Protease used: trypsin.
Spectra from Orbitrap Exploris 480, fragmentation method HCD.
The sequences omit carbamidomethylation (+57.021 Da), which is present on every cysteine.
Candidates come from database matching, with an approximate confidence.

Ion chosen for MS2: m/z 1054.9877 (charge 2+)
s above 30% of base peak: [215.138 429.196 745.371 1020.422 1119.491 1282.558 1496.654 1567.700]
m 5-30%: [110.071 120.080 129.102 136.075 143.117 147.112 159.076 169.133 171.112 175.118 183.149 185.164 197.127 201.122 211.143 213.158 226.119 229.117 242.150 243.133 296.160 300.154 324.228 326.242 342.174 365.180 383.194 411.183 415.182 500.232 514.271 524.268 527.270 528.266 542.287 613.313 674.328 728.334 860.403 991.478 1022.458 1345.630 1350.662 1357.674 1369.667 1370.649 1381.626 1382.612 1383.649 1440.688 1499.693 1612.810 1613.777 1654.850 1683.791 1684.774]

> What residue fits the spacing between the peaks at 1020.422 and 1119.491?
Gap: 99.069 | Match: valine (V) | Residue mass: 99.068

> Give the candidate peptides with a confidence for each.
ELADLADVYVCDAFGSAHR (0.99)

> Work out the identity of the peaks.
175.12 y1, 527.27 y5, 674.33 y6, 745.37 y7, 860.40 y8, 1020.42 y9, 1119.49 y10, 1282.56 y11, 1381.63 y12, 1496.65 y13, 1567.70 y14, 243.13 b2, 429.20 b4, 542.29 b5, 613.31 b6, 728.33 b7, 296.16 b3-H2O, 411.18 b4-H2O, 524.27 b5-H2O, 215.14 a2, 159.08 internal SA, 201.12 internal DL-CO, 229.12 internal DL, 300.15 internal LAD, 415.18 internal DLAD, 110.07 immonium H, 120.08 immonium F, 136.08 immonium Y

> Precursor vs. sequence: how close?
Calc. m/z 1054.9889, error -1.2 ppm.